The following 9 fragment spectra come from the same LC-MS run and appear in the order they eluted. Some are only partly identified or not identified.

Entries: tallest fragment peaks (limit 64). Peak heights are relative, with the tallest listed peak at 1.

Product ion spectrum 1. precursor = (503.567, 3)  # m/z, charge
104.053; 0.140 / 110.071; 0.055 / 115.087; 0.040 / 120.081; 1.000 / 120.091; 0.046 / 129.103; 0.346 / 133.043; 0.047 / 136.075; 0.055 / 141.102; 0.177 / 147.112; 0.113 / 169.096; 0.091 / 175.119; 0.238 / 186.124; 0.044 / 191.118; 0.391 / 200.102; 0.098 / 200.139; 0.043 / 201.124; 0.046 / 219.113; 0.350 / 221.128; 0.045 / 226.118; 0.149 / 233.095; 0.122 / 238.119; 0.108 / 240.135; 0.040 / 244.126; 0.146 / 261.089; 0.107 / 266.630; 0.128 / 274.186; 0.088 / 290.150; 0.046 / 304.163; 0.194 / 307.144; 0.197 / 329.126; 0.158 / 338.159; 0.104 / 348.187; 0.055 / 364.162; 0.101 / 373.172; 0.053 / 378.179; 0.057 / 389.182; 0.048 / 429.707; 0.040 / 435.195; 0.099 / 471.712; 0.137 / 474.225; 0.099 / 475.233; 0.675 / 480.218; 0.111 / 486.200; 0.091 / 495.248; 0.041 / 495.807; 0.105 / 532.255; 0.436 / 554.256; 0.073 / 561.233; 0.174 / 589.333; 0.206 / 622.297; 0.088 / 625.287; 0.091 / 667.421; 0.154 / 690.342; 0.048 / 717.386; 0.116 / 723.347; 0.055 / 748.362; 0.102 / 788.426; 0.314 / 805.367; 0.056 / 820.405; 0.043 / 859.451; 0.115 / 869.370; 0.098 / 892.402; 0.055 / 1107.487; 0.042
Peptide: (+57.02)-MEKDPQTFPAC(+57.02)K
Match confidence: unlikely
Not ruled out: MEKD(+57.02)PQTFPAC(+57.02)K (unlikely); MEK(+57.02)DPQTFPAC(+57.02)K (unlikely)
The doubt is over which residue is modified.
Assignments for the first candidate:
104.05  immonium M
120.08  immonium F
129.10  y1-H2O
133.04  immonium C(cam)
147.11  y1
238.12  y4++
307.14  y2
329.13  int. PAC(+57.02)
373.17  int. EKD
378.18  y3
435.20  b7-H2O++
475.23  y4
561.23  b4
622.30  y5
723.35  y6

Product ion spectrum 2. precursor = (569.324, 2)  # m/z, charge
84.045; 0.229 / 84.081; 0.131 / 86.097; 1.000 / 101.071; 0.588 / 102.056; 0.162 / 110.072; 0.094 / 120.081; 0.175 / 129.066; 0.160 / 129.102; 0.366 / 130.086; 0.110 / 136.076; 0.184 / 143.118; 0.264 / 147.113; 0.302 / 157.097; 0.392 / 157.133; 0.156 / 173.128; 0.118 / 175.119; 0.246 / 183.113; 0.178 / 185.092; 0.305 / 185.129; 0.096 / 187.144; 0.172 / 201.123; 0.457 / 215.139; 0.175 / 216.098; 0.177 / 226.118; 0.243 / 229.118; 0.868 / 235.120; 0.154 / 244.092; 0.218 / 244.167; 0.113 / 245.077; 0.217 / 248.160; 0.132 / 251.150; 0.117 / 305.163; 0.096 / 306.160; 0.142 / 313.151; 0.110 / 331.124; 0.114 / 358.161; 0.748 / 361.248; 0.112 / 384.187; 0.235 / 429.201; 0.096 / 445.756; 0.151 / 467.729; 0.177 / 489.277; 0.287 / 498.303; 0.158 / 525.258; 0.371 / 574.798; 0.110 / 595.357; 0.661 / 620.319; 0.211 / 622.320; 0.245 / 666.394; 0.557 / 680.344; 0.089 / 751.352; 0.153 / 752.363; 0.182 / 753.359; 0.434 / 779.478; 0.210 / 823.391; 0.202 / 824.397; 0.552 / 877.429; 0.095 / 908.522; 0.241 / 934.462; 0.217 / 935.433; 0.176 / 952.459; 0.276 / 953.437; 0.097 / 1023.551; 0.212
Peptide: LDEIAPHLTK with an M+1 precursor
Match confidence: probable
Formula: C51H85N13O16 | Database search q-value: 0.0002 | Organism: Psylliodes chrysocephalus
Assignments:
84.05  immonium E-H2O
84.08  immonium K-NH3
86.10  immonium L/I
102.06  immonium E
110.07  immonium H
129.10  y1-H2O
130.09  y1-NH3
147.11  y1
201.12  a2
229.12  b2
248.16  y2
358.16  b3
361.25  y3
429.20  int. DEIA
445.76  y8-H2O++
498.30  y4
595.36  y5
666.39  y6
779.48  y7
908.52  y8
1023.55  y9

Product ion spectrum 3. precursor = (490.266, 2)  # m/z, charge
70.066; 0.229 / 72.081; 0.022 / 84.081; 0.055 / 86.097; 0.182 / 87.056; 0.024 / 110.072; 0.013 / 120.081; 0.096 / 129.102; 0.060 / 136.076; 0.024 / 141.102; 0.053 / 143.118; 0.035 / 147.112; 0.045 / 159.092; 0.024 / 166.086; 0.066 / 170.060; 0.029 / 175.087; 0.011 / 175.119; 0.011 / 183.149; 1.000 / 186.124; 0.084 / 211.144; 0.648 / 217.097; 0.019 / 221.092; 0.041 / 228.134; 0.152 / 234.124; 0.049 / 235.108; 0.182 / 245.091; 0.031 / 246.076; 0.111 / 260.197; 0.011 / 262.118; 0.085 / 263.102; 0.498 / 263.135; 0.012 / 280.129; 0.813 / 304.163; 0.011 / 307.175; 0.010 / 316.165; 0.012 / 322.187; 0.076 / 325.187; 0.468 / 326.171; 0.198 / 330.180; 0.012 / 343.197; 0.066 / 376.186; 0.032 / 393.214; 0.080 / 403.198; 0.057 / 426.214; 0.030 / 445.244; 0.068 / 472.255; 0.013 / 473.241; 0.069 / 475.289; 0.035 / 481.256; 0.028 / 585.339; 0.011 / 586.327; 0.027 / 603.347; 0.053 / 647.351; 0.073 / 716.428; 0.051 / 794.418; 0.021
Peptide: DFIQSQLK with an M+1 precursor
Match confidence: confident
Formula: C44H71N11O14 | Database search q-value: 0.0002 | Organism: Psylliodes chrysocephalus
Assignments:
84.08  immonium K-NH3
86.10  immonium L/I
120.08  immonium F
129.10  y1-H2O
147.11  y1
235.11  a2
245.09  b2-H2O
260.20  y2
263.10  b2
376.19  b3
475.29  y4
481.26  precursor-NH3++
585.34  y5-H2O
603.35  y5
716.43  y6

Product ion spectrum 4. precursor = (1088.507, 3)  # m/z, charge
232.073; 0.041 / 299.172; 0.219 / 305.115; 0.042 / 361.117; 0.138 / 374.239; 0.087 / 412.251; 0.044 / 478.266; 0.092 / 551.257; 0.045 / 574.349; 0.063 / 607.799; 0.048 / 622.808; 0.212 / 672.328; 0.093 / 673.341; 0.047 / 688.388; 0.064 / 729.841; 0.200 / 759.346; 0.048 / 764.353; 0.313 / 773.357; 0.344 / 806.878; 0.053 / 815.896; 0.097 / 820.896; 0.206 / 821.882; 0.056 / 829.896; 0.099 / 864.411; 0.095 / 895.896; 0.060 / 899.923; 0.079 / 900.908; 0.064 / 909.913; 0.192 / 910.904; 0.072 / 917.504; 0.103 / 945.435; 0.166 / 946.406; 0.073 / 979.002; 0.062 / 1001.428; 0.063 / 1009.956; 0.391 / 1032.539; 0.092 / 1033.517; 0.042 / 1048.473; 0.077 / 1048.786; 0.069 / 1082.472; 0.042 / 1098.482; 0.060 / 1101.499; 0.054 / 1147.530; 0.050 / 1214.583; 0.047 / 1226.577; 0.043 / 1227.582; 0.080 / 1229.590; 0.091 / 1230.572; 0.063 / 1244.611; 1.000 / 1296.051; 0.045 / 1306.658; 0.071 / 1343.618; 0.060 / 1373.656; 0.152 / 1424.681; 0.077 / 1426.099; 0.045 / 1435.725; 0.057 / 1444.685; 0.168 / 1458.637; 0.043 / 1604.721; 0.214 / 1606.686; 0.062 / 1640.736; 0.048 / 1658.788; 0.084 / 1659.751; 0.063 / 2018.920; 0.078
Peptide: AVQLN(-17.03)FHDGHLEDSIC(+57.02)AEPDDTQNSLNIK
Match confidence: unlikely
Assignments:
299.17  b3
361.12  int. C(+57.02)AE
374.24  y3
412.25  b4
574.35  y5
622.81  y11++
688.39  y6
821.88  b15-NH3++
917.50  y8
1001.43  b18-H2O++
1032.54  y9
1227.58  y11-NH3
1244.61  y11
1296.05  y23-NH3++
1373.66  y12
1444.69  y13
1604.72  y14
1659.75  b15

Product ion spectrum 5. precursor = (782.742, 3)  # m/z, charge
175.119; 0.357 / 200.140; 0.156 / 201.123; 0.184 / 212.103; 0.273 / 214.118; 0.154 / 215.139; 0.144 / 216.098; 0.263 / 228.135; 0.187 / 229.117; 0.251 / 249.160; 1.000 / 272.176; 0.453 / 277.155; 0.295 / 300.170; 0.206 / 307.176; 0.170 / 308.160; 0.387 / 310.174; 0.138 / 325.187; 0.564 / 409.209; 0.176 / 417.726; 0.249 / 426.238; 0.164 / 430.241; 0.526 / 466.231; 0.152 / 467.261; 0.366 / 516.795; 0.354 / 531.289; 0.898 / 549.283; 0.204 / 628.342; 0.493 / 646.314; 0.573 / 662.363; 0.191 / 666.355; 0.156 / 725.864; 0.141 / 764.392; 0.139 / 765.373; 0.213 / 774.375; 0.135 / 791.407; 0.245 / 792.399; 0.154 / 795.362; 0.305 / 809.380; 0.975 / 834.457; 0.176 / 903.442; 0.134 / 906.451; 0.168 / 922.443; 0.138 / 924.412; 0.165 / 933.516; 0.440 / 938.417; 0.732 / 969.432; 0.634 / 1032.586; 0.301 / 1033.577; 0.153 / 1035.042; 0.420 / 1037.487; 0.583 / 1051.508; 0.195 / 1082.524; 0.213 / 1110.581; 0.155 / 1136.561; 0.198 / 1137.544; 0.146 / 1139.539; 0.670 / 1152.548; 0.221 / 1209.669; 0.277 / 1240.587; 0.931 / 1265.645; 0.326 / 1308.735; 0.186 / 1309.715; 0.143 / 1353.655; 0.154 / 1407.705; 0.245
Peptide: LYPNTVHITAVVVEYDTPTGR with an M+1 precursor
Match confidence: confident
Formula: C106H165N27O33 | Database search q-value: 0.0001 | Organism: Psylliodes chrysocephalus
Assignments:
175.12  y1
249.16  a2
277.16  b2
430.24  y4
531.29  y5
646.31  y6
662.36  int. PNTVHI
809.38  y7
938.42  y8
1035.04  y19++
1037.49  y9
1110.58  b10
1136.56  y10
1209.67  b11
1308.74  b12
1407.71  y13

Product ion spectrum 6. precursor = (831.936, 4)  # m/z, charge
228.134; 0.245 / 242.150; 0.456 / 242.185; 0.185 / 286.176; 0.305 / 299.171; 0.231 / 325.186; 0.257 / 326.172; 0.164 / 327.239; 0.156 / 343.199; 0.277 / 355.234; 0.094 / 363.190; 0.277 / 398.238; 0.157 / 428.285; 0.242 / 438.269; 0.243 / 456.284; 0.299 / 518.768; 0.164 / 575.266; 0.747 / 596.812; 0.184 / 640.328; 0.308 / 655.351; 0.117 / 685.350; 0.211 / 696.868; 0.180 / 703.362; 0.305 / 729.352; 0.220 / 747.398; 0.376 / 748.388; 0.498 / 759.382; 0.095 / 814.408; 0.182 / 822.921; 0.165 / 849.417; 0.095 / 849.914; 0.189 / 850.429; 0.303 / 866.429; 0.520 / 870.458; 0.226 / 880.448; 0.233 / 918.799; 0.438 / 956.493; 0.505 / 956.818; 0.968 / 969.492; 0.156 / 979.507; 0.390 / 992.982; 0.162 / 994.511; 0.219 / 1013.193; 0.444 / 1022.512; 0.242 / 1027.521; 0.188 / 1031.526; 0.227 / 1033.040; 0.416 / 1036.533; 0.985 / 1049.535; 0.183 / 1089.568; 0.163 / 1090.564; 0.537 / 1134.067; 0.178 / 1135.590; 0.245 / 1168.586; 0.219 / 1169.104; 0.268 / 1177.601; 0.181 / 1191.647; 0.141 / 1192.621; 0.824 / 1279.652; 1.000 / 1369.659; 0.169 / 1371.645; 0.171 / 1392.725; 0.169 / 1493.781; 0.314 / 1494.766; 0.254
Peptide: TLAGLIDN(+0.98)ATC(+57.02)KPEVFVTISGVGIYKPDSEK with an M+1 precursor
Match confidence: possible
Not ruled out: TLAGLIDNATC(+57.02)KPEVFVTISGVGIYKPDSEK with an M+2 precursor (possible)
Either deamidation, or the instrument picked a heavier isotope.
Organism: Psylliodes chrysocephalus
Assignments for the first candidate:
242.15  int. LAG
286.18  b3
325.19  b4-H2O
326.17  int. PEV
343.20  b4
355.23  int. LAGL
363.19  y3
428.29  a5
438.27  b5-H2O
456.28  b5
518.77  y9++
575.27  y5
596.81  y11++
640.33  y12++
685.35  y6-H2O
696.87  y13++
703.36  y6
747.40  y14++
866.43  y7
870.46  b9
956.82  y26+++
979.51  y8
994.51  y27+++
1033.04  y19++
1036.53  y9
1135.59  y10
1168.59  y21-NH3++
1192.62  y11
1279.65  y12
1369.66  y25-NH3++
1392.73  y13
1493.78  y14

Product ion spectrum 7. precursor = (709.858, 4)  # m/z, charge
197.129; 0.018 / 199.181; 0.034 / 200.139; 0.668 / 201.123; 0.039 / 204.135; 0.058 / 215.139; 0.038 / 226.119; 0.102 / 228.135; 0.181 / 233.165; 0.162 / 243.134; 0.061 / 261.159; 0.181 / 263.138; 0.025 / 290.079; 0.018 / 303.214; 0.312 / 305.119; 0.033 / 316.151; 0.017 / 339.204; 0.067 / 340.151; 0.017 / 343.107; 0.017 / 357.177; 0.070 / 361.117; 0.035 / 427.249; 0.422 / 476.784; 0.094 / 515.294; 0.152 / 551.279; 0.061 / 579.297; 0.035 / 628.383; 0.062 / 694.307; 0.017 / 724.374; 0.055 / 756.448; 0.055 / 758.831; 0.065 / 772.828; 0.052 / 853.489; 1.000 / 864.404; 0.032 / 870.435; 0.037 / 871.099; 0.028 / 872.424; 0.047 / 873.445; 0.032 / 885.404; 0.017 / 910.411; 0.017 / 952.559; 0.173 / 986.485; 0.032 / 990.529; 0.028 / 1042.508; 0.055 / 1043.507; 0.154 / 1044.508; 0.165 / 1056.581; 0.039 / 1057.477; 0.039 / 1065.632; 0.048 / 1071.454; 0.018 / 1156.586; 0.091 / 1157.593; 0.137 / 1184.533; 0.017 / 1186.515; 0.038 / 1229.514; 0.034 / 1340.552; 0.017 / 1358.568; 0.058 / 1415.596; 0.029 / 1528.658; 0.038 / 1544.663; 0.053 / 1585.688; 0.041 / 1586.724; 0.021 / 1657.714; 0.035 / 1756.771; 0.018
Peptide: NIEC(+57.02)AIIDHAFEN(+0.98)GWIVPQIPDKR
Match confidence: likely
Assignments:
197.13  int. VP
200.14  a2
215.14  int. IE-CO
226.12  int. PQ
228.14  b2
243.13  int. IE
290.08  int. EC(+57.02)
303.21  y2
339.20  int. PQI
340.15  b3-NH3
343.11  int. EC(+57.02)A-H2O
357.18  b3
361.12  int. EC(+57.02)A
427.25  y7++
476.78  y8++
515.29  y4
551.28  int. PQIPD
628.38  y5
853.49  y7
870.44  y22+++
952.56  y8
1065.63  y9
1585.69  b14

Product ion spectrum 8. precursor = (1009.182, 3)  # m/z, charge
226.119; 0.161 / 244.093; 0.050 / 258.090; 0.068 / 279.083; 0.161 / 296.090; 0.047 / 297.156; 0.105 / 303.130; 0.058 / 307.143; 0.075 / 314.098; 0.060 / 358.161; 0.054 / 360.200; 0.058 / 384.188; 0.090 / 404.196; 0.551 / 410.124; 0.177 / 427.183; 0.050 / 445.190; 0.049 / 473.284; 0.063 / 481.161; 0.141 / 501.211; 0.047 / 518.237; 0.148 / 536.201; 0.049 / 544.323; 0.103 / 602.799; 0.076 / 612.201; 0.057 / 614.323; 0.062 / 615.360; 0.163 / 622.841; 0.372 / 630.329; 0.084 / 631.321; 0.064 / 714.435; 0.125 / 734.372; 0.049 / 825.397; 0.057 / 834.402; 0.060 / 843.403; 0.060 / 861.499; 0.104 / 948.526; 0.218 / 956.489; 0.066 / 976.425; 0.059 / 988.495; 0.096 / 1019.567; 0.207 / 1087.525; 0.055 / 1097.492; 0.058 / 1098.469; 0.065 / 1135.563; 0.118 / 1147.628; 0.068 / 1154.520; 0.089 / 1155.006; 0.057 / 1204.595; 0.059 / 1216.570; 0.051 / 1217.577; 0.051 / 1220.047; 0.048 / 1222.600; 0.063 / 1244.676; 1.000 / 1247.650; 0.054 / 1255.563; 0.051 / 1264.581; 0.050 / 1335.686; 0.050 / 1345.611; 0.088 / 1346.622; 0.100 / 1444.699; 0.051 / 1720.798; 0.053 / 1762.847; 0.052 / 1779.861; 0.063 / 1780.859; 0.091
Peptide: SNTVTKDELFSLEDSLPQASFVAALNAR with an M+2 precursor
Match confidence: confident
Formula: C132H211N35O46 | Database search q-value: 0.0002 | Organism: Psylliodes chrysocephalus
Assignments:
226.12  int. PQ
297.16  int. PQA
303.13  b3
358.16  int. DEL
360.20  y3
384.19  b4-H2O
473.28  y4
544.32  y5
602.80  b11-H2O++
614.32  b6-NH3
615.36  y6
622.84  y12++
630.33  int. PQASFV
714.44  y7
861.50  y8
948.53  y9
988.50  b9
1019.57  y10
1135.56  b10
1147.63  y11
1204.60  b11-H2O
1222.60  b11
1244.68  y12
1335.69  b12
1762.85  b16-NH3
1779.86  b16
1780.86  b16 13C

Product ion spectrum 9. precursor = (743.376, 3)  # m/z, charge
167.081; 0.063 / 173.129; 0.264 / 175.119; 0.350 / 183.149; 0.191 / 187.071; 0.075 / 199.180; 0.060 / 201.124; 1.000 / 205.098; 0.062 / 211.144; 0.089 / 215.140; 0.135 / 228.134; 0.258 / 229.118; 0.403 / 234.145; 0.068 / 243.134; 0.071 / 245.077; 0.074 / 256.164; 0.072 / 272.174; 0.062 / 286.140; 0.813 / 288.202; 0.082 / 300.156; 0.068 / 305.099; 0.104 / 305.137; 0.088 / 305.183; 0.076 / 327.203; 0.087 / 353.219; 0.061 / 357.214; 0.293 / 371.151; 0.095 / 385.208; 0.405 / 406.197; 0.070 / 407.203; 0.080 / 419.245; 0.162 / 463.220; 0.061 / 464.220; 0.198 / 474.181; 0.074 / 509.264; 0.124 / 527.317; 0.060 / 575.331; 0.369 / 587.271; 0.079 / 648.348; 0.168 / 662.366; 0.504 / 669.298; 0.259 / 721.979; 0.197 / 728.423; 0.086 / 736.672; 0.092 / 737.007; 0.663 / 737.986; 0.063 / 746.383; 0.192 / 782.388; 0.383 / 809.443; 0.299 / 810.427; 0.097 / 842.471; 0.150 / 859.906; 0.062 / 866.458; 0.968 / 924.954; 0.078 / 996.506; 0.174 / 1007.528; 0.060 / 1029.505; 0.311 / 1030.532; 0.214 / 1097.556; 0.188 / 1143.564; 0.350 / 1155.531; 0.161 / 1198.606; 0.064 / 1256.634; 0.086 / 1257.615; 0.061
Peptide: DIGVISAEDALNYGFSGVMLR with an M+1 precursor
Match confidence: confident
Formula: C98H155N25O32S | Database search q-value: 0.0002 | Organism: Psylliodes chrysocephalus
Assignments:
175.12  y1
187.07  int. DA
201.12  a2
205.10  int. GF
228.13  int. LN
229.12  b2
245.08  int. ED
286.14  b3
288.20  y2
300.16  int. DAL
357.21  a4
385.21  b4
419.25  y3
575.33  y5
662.37  y6
809.44  y7
866.46  y8
1029.51  y9
1143.56  y10
1198.61  b12
1256.63  y11

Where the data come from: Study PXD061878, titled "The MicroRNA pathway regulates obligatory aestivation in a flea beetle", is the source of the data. The sample under study is from Psylliodes chrysocephalus. The sample was digested using trypsin. Acquisition: HCD on Q Exactive.